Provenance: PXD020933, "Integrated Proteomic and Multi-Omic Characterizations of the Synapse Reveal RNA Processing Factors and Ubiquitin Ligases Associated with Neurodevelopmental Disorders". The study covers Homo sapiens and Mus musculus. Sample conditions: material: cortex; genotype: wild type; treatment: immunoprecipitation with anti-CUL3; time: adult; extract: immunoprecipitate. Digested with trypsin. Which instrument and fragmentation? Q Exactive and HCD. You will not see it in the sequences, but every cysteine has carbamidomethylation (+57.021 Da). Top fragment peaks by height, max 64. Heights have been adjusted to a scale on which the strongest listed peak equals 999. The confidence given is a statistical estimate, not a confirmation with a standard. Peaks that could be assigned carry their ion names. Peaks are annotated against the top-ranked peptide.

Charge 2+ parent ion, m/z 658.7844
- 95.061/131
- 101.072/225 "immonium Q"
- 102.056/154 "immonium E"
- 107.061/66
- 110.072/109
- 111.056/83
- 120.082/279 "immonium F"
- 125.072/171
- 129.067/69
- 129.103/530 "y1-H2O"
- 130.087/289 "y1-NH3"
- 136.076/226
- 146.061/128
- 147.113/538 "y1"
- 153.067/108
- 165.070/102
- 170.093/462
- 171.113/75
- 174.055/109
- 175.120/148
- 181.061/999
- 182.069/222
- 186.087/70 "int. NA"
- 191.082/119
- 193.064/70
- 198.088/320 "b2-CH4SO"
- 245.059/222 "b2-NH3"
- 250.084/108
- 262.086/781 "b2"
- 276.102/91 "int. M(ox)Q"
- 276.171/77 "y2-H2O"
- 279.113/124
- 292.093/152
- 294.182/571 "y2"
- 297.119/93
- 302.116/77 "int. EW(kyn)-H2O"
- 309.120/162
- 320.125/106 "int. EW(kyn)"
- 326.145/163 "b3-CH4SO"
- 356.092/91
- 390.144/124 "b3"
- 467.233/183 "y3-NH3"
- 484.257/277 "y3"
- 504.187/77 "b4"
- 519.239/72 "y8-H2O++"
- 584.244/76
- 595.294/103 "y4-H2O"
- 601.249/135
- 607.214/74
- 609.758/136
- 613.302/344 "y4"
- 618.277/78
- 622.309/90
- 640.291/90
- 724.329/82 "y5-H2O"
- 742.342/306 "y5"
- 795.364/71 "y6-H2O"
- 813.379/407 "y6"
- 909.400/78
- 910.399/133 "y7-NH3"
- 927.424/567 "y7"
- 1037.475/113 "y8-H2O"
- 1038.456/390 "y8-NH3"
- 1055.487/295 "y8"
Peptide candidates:
#1 NM(ox)QNAEEW(kyn)FK	strong
Mods: oxidation on M2 and oxidation to kynurenine on W8
Elemental formula: C56H81N15O20S
Theoretical neutral mass: 1315.5503 Da
Precursor mass error: +3.0 ppm
Matched intensity: 62%
Bonds covered: 8 of 9
Observed mass: 1315.554 Da